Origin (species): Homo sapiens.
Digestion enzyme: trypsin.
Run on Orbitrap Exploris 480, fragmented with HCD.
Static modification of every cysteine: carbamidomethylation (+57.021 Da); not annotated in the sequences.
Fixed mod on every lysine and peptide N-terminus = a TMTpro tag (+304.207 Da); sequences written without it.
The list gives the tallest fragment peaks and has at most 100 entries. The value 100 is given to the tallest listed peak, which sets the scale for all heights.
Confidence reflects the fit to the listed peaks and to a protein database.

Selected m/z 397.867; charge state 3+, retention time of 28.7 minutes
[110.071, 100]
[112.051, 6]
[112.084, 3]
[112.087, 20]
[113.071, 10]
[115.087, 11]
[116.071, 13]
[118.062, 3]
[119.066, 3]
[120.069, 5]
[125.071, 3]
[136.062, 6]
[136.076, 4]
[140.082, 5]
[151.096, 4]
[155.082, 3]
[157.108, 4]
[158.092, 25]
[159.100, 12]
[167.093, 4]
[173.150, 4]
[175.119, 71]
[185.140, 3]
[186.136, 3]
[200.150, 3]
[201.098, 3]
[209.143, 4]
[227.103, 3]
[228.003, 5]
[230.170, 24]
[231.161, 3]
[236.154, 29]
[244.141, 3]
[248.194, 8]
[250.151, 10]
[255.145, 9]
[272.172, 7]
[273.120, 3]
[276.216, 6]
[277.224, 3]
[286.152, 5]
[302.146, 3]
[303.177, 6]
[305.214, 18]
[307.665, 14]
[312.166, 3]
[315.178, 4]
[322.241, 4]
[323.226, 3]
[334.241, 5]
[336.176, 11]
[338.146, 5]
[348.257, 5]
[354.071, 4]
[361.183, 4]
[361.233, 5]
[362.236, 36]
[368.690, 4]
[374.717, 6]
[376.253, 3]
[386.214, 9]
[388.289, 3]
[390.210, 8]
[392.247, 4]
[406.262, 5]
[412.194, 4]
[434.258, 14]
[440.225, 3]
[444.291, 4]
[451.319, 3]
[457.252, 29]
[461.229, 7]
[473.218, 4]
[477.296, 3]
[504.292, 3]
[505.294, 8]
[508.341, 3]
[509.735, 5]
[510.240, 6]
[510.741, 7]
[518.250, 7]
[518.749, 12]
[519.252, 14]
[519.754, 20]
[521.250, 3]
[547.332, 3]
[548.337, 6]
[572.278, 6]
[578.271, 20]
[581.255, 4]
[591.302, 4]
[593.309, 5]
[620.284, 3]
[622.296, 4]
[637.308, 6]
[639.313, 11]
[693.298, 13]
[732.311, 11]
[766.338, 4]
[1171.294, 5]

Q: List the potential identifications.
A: GHDGMSQR - secure, 99%

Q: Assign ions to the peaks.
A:
  175.12 y1
  303.18 y2
  390.21 y3
  521.25 y4
  578.27 y5
  693.30 y6
  362.24 b1
  250.15 b2++
  307.67 b3++
  336.18 b4++
  157.11 y1-H2O
  158.09 y1-NH3
  286.15 y2-NH3
  338.15 y6-H2O++
  334.24 a1
  110.07 Imm-H
  112.09 Imm-R-NH3
  305.21 whole tag
Probably co-isolated: RCDAGGPR, 3+, precursor 398.21. Ions: y2 272.17, y4 386.21, y5 457.25, y6 572.28, y7 732.31